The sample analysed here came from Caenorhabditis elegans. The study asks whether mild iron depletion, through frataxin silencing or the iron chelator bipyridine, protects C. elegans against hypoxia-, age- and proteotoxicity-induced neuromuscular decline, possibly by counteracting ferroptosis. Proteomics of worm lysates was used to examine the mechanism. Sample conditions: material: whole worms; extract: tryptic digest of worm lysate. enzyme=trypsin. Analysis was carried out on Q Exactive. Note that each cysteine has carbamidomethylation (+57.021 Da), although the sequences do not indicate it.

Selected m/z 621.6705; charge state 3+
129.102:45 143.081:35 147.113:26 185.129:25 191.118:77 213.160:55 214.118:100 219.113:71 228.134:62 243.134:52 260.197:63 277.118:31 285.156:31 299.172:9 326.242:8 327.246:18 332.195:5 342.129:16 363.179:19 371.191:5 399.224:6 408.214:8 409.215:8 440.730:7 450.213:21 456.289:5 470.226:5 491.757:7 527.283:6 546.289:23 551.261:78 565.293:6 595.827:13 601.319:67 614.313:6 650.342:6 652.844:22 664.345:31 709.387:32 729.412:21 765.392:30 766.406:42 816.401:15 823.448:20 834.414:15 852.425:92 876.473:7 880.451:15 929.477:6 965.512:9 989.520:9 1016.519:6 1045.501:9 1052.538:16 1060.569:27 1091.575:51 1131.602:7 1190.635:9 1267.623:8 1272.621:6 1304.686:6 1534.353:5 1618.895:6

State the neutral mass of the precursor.
1861.990 Da; that is (m/z − 1.00728) times 3.

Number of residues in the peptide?
16 residues in total.

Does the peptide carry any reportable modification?
No.

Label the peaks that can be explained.
129.102 (y1-H2O+), 147.113 (y1+), 191.118 (a2+), 219.113 (b2+), 260.197 (y2+), 299.172 (internal AIN), 332.195 (b3+), 342.129 (internal PED), 470.226 (internal KPED), 546.289 (y9++), 595.827 (y10++), 601.319 (y5+), 652.844 (y11++), 709.387 (y12++), 729.412 (y6+), 766.406 (y13++), 876.473 (y7+), 1091.575 (y9+), 1190.635 (y10+), 1304.686 (y11+)

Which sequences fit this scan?
FAINLNVSQFKPEDLK, confident
Looks chimeric with: AAAAPTISQSISTLTSGMR [z=3] - 143.081 (b2+), 214.118 (b3+), 285.156 (b4+), 363.179 (y3+), 450.213 (y4+), 551.261 (y5+), 664.345 (y6+), 765.392 (y7+), 852.425 (y8+), 965.512 (y9+), 1052.538 (y10+), 1267.623 (y12+)